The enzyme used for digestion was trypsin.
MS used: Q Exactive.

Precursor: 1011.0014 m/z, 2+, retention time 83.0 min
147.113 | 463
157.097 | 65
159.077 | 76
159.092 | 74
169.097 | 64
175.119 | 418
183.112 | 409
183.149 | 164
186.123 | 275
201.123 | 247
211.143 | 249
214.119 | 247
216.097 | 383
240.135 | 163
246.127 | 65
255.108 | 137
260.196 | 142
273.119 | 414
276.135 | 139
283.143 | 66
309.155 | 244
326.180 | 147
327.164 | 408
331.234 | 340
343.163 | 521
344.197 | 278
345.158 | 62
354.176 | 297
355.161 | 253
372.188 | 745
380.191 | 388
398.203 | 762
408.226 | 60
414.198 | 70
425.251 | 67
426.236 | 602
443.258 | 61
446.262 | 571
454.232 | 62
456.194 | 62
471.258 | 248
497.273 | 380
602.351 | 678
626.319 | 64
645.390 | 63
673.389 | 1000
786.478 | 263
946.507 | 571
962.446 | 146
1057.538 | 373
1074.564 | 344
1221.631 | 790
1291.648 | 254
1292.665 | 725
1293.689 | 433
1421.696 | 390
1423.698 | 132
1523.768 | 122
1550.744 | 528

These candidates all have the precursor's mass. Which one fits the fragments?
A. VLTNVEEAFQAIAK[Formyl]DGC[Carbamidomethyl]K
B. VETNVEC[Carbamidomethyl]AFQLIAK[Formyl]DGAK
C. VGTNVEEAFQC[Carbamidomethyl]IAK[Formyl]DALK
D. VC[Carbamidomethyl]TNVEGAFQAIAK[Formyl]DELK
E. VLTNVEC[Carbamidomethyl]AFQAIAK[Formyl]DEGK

Candidate C, VGTNVEEAFQC[Carbamidomethyl]IAK[Formyl]DALK. Ion matches (b and y): 1 for A, 1 for B, 15 for C, 2 for D and 1 for E.

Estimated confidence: good
Ions assigned:
147.113,y1
157.097,b2
159.077,GT internal
186.123,NV-CO internal
214.119,NV internal
216.097,TN internal
240.135,b3-H2O
255.108,GTN-H2O internal
260.196,y2
273.119,GTN internal
276.135,FQ internal
331.234,y3
343.163,NVE internal
345.158,C[Carbamidomethyl]IA internal
354.176,b4-H2O
355.161,b4-NH3
372.188,b4
414.198,AK[Formyl]DA internal
446.262,y4
454.232,b5-NH3
471.258,b5
602.351,y5
673.389,y6
786.478,y7
946.507,y8
1057.538,y9-NH3
1074.564,y9
1221.631,y10
1292.665,y11
1550.744,y13